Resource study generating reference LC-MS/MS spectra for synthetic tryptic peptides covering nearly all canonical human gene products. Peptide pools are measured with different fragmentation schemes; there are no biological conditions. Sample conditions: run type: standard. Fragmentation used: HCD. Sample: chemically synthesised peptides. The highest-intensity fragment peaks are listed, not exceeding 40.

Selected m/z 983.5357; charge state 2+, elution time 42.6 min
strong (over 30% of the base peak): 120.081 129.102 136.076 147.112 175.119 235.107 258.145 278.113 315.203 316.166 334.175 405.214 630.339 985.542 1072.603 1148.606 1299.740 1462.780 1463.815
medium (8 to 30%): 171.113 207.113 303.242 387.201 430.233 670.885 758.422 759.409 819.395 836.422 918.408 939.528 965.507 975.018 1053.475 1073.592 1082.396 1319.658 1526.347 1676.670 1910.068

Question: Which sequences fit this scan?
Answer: FSVAVYNISNLKTVDPAK 99%

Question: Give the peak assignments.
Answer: 120.081 imm. F, 129.102 y1-H2O, 136.076 imm. Y, 147.112 y1, 171.113 VA internal, 207.113 a2, 235.107 b2, 258.145 SVA internal, 278.113 YN internal, 315.203 y3, 316.166 b3-H2O, 334.175 b3, 387.201 b4-H2O, 405.214 b4, 430.233 y4, 630.339 y6, 975.018 precursor-NH3^2, 1072.603 y10, 1299.740 y12, 1462.780 y13

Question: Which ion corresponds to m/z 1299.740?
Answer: m/z 1299.740 is y12: the last 12 residues (NISNLKTVDPAK), charge 1+.